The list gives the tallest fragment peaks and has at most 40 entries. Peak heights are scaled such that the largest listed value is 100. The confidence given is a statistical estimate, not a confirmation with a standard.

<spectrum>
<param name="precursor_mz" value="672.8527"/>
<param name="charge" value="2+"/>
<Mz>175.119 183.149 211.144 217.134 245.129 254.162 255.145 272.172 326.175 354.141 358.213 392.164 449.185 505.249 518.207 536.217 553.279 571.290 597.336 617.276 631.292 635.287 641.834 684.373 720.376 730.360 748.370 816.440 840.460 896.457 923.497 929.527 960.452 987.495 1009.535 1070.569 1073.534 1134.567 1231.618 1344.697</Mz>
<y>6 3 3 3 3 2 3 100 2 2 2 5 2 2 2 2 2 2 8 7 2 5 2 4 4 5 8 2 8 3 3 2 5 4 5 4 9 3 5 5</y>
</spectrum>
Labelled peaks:
y1 +R	175.119
y2 +P	272.172
y5 +PID	597.336
y8 +GSV	840.460
y9 +M(ox)	987.495
y10 +F	1134.567
y11 +P	1231.618
b2 +IP	211.144
b3 +F	358.213
b4 +M(ox)	505.249
b7 +GSV	748.370
b10 +PID	1073.534
y2-18	254.162
y2-17	255.145
y9-64	923.497
y10-64	1070.569
b6-18	631.292
b7-64	684.373
b7-18	730.360
b10-64	1009.535
a2	183.149
a7	720.376
p	1344.697
int PF-28	217.134
int PF	245.129
int PFM(ox)	392.164
int PFM(ox)G	449.185
int PFM(ox)GS	536.217
int PFM(ox)GSV	635.287
Top hit: IPFM(ox)GSVPIDPR [0.99]
PTMs: oxidation on M4 | Elemental formula: C61H97N15O17S | Monoisotopic mass: 1343.6908 Da | Matched intensity: 88% | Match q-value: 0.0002 | Measured neutral mass: 1343.691 Da | Order not shown by the fragments: G5-V7, P8-D10

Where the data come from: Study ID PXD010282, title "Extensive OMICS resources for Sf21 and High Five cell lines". Species in the dataset: Spodoptera frugiperda and Trichoplusia ni. Recorded for this sample: strain: High Five; material: cells; extract: tryptic peptides, high pH reversed-phase prefractionated; method: MaxQuant Andromeda peak list, HCD FTMS. The digesting enzyme was trypsin. Charge deconvolution was applied to those fragments whose charge was readable.